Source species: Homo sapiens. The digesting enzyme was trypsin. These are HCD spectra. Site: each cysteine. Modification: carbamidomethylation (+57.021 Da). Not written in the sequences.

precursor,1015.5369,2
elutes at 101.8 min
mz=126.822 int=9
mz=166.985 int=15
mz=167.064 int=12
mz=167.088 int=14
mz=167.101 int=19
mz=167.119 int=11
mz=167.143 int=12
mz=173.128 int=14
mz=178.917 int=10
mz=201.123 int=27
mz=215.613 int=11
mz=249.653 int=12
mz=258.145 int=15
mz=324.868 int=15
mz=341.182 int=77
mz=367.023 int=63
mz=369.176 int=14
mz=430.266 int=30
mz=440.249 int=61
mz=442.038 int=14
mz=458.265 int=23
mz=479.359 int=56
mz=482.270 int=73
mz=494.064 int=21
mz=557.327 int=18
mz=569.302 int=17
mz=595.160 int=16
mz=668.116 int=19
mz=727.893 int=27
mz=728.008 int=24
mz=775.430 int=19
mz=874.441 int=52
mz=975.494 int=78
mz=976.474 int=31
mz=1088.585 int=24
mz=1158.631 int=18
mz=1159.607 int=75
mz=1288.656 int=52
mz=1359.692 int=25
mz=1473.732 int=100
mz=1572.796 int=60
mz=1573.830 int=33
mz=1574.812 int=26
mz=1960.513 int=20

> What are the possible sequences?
{"SLTGVVNAQ[Deamidated]ALTSAFSPHTK": 0.98}

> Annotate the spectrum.
y4 at 482.270, y5 at 569.302, y8 at 874.441, y9 at 975.494, y10 at 1088.585, y11 at 1159.607, y12 at 1288.656, y13 at 1359.692, y14 at 1473.732, y15 at 1572.796, b2 at 201.123, b5 at 458.265, b6 at 557.327, b4-H2O at 341.182, b5-H2O at 440.249, a2 at 173.128, a5 at 430.266, int. TGV at 258.145

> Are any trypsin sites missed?
None.

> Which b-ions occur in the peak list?
b2, b5 and b6.